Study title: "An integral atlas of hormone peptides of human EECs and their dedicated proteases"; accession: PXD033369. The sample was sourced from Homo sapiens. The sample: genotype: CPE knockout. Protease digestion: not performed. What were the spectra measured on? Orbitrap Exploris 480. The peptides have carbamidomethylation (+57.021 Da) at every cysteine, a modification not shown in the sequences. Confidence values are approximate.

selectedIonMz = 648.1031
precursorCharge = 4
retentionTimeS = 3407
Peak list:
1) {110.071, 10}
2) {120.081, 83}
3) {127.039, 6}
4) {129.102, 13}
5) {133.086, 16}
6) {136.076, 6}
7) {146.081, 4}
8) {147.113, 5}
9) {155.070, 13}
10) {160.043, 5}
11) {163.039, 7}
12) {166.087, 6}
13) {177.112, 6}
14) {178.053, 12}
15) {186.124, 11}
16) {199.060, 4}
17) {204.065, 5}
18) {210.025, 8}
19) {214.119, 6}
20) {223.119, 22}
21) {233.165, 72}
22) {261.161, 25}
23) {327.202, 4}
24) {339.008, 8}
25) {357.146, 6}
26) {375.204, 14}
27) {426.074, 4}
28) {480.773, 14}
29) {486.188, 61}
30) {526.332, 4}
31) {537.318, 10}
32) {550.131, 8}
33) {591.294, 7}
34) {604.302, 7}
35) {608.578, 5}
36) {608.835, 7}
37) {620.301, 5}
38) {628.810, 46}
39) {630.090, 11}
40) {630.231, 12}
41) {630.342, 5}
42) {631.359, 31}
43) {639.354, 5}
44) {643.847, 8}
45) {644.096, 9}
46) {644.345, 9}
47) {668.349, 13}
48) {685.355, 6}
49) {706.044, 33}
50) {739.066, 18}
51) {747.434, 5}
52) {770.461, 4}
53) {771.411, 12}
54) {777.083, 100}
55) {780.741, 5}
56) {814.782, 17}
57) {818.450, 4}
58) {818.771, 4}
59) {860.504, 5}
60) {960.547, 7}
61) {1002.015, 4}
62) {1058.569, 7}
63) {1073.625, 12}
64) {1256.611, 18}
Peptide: FLNVLSPRGVHIPNCDKKGFYK [0.90]
Modifications: only the fixed ones
Elemental formula: C119H185N33O30S
Monoisotopic mass: 2588.3686 Da
Error: +5.7 ppm
Backbone bonds with an ion: 9 of 21
Protein: Insulin-like growth factor-binding protein 3 (IGFBP3, P17936)
Protein positions: 226-247
Organism: Homo sapiens
Neutral mass: 2588.383 Da
Explained peaks: y1 147.113, y6 770.461, y10 1256.611, y10^2 628.810, y11^2 685.355, y17^2 1002.015, y17^3 668.349, y18^2 1058.569, y18^3 706.044, y19^3 739.066, y20^3 777.083, y21^3 814.782, b2 261.161, b3 375.204, y1-18 129.102, y10-17^2 620.301, a2 233.165, precursor-17^4 643.847, internal KG 186.124, internal NV 214.119, internal LNV 327.202, Imm-H 110.071, Imm-F 120.081, Imm-Y 136.076, precursor-17^4+i 644.096, precursor-17^4+2i 644.345